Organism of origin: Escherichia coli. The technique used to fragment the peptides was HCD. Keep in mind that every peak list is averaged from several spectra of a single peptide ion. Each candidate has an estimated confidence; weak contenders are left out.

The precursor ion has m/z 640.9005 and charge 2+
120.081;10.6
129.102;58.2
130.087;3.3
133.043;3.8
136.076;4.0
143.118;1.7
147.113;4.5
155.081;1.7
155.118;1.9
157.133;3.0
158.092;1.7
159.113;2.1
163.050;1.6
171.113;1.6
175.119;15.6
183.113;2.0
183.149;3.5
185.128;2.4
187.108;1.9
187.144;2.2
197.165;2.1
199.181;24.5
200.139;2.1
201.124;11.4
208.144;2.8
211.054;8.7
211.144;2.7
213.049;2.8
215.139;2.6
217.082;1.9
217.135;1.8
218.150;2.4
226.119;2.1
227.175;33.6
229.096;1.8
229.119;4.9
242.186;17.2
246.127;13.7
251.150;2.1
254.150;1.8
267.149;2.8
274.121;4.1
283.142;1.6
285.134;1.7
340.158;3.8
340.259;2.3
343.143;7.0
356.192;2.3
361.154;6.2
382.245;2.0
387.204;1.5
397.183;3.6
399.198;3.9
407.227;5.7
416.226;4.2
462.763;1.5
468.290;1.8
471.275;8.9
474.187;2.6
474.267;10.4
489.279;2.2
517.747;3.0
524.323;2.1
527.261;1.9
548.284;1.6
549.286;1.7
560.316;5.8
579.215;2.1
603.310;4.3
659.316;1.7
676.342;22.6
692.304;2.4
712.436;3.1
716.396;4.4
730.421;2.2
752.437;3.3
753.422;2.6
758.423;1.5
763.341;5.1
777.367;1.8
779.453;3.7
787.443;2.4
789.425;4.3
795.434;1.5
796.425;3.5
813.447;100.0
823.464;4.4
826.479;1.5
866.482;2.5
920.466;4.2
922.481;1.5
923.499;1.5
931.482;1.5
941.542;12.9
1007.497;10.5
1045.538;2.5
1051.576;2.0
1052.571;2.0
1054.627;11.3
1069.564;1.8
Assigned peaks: 175.119 [y1], 474.267 [y4], 603.310 [y5], 716.396 [y6], 813.447 [y7], 407.227 [y7(2+)], 941.542 [y8], 471.275 [y8(2+)], 1054.627 [y9], 227.175 [b2], 340.259 [b3], 158.092 [y1-NH3], 795.434 [y7-H2O], 796.425 [y7-NH3], 462.763 [y8-NH3(2+)], 199.181 [a2], 143.118 [internal-GI-CO], 171.113 [internal-GI], 183.149 [internal-PL-CO], 211.144 [internal-PL], 242.186 [internal-LK]
Best match: LLLKPLEGIER
Confidence: secure, 99%
Molecular formula: C59H105N15O16; Calculated monoisotopic mass: 1279.7864 Da; Matched intensity: 45%; Protein: Phosphate acyltransferase (plsX, P27247); Residues: 117-127; Order not fixed by the main ion series: G8-E10